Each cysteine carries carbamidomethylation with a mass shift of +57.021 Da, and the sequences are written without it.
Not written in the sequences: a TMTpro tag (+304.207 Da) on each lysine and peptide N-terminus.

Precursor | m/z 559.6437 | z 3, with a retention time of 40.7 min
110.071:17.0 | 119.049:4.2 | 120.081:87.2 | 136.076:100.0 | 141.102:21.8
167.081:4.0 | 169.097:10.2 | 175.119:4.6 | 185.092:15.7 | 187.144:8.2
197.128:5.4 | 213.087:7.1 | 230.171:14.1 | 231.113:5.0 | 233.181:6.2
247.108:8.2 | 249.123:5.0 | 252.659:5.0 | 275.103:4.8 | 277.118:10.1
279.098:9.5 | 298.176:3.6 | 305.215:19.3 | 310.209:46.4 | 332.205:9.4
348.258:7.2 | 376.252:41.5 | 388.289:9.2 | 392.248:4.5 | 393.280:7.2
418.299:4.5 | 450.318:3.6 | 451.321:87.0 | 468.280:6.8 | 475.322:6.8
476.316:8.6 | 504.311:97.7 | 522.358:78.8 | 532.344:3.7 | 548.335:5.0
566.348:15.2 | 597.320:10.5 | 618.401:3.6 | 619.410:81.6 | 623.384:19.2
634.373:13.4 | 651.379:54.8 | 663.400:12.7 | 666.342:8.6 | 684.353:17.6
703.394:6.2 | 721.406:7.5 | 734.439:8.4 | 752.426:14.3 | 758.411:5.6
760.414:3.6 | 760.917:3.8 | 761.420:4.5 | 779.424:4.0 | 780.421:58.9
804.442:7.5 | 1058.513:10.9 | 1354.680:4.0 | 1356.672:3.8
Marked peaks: 136.076 (imm Y), 504.311 (b2), 120.081 (imm F), 451.321 (y1), 619.410 (y3), 522.358 (y2), 780.421 (b4), 651.379 (b3), 310.209 (y3++), 376.252 (b1), 141.102 (PA-CO internal), 305.215 (tag ion), 623.384 (a3), 185.092 (DP-CO internal), 752.426 (a4), 1058.513 (b6), 169.097 (PA internal), 277.118 (FE internal), 279.098 (YD internal), 476.316 (a2), 734.439 (y4), 348.258 (a1), 213.087 (DP internal), 249.123 (FE-CO internal)
ID: AQFEYDPAK (prob. 0.99)
Modifications: only the fixed ones; Elemental formula: C65[13C]14H119N13[15N]4O22; Monoisotopic mass: 1675.9067 Da; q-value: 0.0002; Organism: Homo sapiens; Observed mass: 1675.909 Da

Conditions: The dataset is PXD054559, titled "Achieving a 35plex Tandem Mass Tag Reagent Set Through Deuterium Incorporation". This sample is of Homo sapiens origin. Experimental condition: material: cells. The digest was prepared with trypsin. Fragmentation | HCD.